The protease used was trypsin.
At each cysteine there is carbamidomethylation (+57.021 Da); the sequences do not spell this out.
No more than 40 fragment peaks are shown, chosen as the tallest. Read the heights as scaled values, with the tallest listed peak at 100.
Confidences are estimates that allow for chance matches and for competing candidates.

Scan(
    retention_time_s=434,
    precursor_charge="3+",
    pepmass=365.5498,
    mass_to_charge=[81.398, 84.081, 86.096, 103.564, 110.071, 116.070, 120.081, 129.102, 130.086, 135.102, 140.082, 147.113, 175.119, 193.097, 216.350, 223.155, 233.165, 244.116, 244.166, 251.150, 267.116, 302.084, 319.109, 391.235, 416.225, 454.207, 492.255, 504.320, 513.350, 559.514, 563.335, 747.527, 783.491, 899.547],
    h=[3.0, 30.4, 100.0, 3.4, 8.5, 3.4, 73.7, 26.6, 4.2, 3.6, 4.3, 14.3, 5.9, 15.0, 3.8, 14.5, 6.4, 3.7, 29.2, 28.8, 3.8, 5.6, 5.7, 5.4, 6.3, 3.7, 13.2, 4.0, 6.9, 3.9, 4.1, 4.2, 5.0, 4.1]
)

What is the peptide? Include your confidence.
  HLPSGVIFPK (0.99)

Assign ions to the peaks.
84.081 immonium K-NH3, 86.096 immonium L/I, 110.071 immonium H, 120.081 immonium F, 129.102 y1-H2O, 130.086 y1-NH3, 147.113 y1, 223.155 a2, 244.166 y2, 251.150 b2, 391.235 y3, 492.255 b5, 504.320 y4

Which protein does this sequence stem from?
Glycolate oxidase subunit GlcD (glcD, A0AAE7P5E9, Helicobacter pylori), residues 38 to 47 (shared; other genes: 14).

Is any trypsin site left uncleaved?
Missed sites: 0.